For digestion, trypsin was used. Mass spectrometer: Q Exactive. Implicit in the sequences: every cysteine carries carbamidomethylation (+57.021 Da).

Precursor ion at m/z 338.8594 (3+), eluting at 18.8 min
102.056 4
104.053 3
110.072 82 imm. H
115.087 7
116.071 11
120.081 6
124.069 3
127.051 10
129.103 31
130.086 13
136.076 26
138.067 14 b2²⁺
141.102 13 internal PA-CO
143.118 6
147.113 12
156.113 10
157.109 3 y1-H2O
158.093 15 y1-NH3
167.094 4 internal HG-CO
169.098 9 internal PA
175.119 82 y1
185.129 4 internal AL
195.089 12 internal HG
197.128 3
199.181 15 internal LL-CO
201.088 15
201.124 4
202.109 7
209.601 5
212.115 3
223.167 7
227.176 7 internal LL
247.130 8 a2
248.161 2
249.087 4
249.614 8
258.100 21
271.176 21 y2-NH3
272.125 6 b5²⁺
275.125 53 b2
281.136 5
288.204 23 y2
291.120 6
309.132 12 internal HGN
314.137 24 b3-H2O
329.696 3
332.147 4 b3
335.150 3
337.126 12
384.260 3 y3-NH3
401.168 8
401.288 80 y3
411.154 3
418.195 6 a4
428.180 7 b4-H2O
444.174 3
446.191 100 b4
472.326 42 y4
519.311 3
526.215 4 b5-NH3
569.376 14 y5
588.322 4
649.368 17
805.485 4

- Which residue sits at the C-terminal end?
  Arginine (R)

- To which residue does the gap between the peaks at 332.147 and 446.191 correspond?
  For a gap of 114.044, the match is asparagine (N), with residue mass 114.043.

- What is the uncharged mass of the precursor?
  First m/z − 1.00728, then × 3: 1013.556 Da.

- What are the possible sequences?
  1) HHGNPALLR [high, 99%]

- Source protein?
  Xanthine dehydrogenase accessory protein XdhC (HMPREF9195_01585, A0AA87NQC5, Treponema medium), residues 285 to 293.